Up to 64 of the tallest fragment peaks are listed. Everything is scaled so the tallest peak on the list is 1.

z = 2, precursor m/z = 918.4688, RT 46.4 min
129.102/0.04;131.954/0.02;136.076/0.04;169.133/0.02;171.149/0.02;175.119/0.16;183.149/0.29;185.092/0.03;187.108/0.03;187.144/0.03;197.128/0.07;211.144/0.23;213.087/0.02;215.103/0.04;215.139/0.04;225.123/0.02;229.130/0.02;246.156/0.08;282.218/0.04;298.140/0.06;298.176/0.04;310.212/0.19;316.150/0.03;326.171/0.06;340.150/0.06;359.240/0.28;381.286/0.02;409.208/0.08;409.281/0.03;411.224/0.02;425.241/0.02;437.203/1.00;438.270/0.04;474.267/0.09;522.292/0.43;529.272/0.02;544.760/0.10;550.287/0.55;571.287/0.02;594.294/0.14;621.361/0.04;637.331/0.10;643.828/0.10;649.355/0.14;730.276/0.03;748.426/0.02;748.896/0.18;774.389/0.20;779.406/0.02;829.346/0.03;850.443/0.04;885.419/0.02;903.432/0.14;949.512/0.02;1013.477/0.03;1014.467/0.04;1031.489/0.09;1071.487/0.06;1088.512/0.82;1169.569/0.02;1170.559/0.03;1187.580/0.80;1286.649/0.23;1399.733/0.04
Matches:
1. [-17.0265]-QLDPLVVGQEHYDIAR (confidence 0.99)
Chemical formula: C82H126N22O26 | Matched intensity: 91% | Protein: ATP synthase subunit beta (atpD, B6EHG4) | Residues: 351-366 | Precursor neutral mass: 1834.923 Da | Residues whose order the peaks leave open: Q1-L2
Peaks accounted for:
136.076 → immonium Y
175.119 → y(1)
183.149 → internal-PL-CO
185.092 → internal-DP-CO
197.128 → a(2)
211.144 → internal-PL
213.087 → internal-DP
225.123 → b(2)
229.130 → y(2)-NH3
246.156 → y(2)
310.212 → internal-PLV
326.171 → internal-LDP
340.150 → b(3)
359.240 → y(3)
409.208 → a(4)
409.281 → internal-PLVV
425.241 → internal-DPLV
437.203 → b(4)
474.267 → y(4)
522.292 → a(5)
544.760 → y(9)²⁺
550.287 → b(5)
594.294 → y(10)²⁺
621.361 → a(6)
637.331 → y(5)
643.828 → y(11)²⁺
649.355 → b(6)
748.426 → b(7)
748.896 → y(13)²⁺
774.389 → y(6)
885.419 → y(7)-H2O
903.432 → y(7)
1013.477 → y(8)-H2O
1014.467 → y(8)-NH3
1031.489 → y(8)
1071.487 → y(9)-NH3
1088.512 → y(9)
1169.569 → y(10)-H2O
1170.559 → y(10)-NH3
1187.580 → y(10)
1286.649 → y(11)
1399.733 → y(12)

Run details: Derived from Aliivibrio salmonicida LFI1238. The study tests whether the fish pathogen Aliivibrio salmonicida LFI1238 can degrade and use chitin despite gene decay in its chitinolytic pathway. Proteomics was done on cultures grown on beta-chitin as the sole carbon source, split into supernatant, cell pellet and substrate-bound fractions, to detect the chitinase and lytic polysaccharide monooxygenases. The sample: strain: LFI1238; medium: minimal medium with 1% beta-chitin as sole carbon source; time: mid-exponential phase. The enzyme used for digestion was trypsin. Acquisition details: instrument Q Exactive, fragmentation HCD.